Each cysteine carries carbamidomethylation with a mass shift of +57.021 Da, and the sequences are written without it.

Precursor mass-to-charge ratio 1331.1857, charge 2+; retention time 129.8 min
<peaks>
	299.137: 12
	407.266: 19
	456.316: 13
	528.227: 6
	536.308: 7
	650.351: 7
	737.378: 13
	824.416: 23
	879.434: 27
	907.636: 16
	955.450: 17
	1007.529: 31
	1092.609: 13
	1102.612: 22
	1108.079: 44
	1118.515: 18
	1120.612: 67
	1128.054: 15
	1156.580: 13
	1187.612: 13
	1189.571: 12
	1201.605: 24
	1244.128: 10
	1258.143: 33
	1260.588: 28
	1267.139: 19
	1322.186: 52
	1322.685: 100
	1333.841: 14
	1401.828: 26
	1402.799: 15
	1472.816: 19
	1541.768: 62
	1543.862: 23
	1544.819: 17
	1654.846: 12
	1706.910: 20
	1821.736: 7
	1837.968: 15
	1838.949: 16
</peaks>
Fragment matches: y3+ 407.266 | y4+ 536.308 | y5+ 650.351 | y6+ 737.378 | y7+ 824.416 | y8+ 955.450 | y9+ 1118.515 | y10+ 1189.571 | y11+ 1260.588 | y14+ 1541.768 | y15+ 1654.846 | y19++ 1108.079 | b7+ 879.434 | b8+ 1007.529 | b9+ 1120.612 | b13+ 1472.816 | b14+ 1543.862 | b15+ 1706.910 | b16+ 1837.968 | b20++ 1128.054 | b21++ 1201.605 | b22++ 1258.143 | y20-H2O++ 1156.580 | b9-H2O+ 1102.612 | p-H2O++ 1322.186 | p-NH3++ 1322.685
Possible peptides:
  AFLDRFEKLPAIAAYMSSNEFIK (confidence 99%)
Modifications: none
Theoretical neutral mass: 2660.3672 Da
Explained intensity: 79%
Backbone bonds with an ion: 15 of 22
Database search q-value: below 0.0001
From protein: glutathione transferase (NEMVEDRAFT_v1g184426, A7S183)
Organism: Nematostella vectensis
Measured neutral mass: 2660.357 Da

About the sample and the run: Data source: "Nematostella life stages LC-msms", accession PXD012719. Taxon: Nematostella vectensis. Proteins were subjected to digestion with trypsin. MS instrument: Q Exactive | fragmentation: HCD.